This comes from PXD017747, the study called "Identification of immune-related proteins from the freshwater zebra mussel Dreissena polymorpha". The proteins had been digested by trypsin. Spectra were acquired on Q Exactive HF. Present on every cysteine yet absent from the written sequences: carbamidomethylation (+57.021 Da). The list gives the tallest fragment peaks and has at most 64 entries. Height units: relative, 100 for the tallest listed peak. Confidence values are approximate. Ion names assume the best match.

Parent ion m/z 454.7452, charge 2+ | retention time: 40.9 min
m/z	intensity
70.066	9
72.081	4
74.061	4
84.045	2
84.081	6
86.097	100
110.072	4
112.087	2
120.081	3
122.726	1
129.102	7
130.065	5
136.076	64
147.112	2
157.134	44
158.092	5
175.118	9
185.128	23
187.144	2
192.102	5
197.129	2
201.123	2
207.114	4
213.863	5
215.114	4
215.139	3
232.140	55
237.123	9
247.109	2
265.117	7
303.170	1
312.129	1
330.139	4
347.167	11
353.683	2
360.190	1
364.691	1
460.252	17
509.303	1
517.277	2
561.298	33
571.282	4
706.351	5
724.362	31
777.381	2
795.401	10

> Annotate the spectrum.
175.118 y1 +R; 232.140 y2 +G; 347.167 y3 +D; 460.252 y4 +I; 561.298 y5 +T; 724.362 y6 +Y; 795.401 y7 +A; 185.128 b2 +LA; 158.092 y1-NH3; 215.114 y2-NH3; 330.139 y3-NH3; 706.351 y6-H2O; 353.683 y6-H2O++; 157.134 a2; 187.144 int. TI-CO; 197.129 int. TI-H2O; 215.139 int. TI; 237.123 int. YT-CO; 247.109 int. YT-H2O; 265.117 int. YT; 74.061 T immonium; 86.097 L/I immonium; 112.087 R-NH3 immonium; 136.076 Y immonium

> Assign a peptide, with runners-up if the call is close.
LAYTIDGR (99%)

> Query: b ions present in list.
b2.

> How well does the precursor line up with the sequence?
The calculated value is m/z 454.7454, and the resulting error is -0.5 ppm.

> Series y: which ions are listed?
y1, y2, y3, y4, y5, y6 and y7.

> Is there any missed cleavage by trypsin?
Zero.